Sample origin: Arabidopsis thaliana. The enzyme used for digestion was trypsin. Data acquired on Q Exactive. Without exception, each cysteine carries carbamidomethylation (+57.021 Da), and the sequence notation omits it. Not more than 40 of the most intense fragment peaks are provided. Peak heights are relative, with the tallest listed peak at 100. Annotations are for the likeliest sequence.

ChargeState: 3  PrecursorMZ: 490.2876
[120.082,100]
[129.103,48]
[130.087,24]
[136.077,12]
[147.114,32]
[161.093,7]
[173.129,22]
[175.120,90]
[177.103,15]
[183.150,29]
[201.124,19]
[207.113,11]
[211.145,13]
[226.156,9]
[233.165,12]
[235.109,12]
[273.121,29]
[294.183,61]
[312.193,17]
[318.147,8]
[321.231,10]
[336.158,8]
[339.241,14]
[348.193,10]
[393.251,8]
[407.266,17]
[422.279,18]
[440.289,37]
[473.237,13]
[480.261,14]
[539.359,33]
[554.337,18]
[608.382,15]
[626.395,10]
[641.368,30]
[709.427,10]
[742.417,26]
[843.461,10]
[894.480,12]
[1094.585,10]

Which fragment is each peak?
147.11 y1 +K; 294.18 y2 +F; 407.27 y3 +I; 554.34 y4 +F; 641.37 y5 +S; 742.42 y6 +T; 843.46 y7 +T; 226.16 b2 +KP; 339.24 b3 +I; 440.29 b4 +T; 539.36 b5 +V; 626.40 b6 +S; 129.10 y1-H2O; 130.09 y1-NH3; 321.23 b3-H2O; 422.28 b4-H2O; 608.38 b6-H2O; 709.43 b7-H2O; 173.13 internal-TV-CO; 183.15 internal-PI-CO; 201.12 internal-TV; 207.11 internal-SF-CO; 211.15 internal-PI; 235.11 internal-SF; 312.19 internal-PIT; 318.15 internal-TSF-H2O; 336.16 internal-TSF; 348.19 internal-SFI; 120.08 immonium F

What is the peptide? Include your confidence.
KPITVSTTSFIFK
Probability: 0.99
Next best: n/a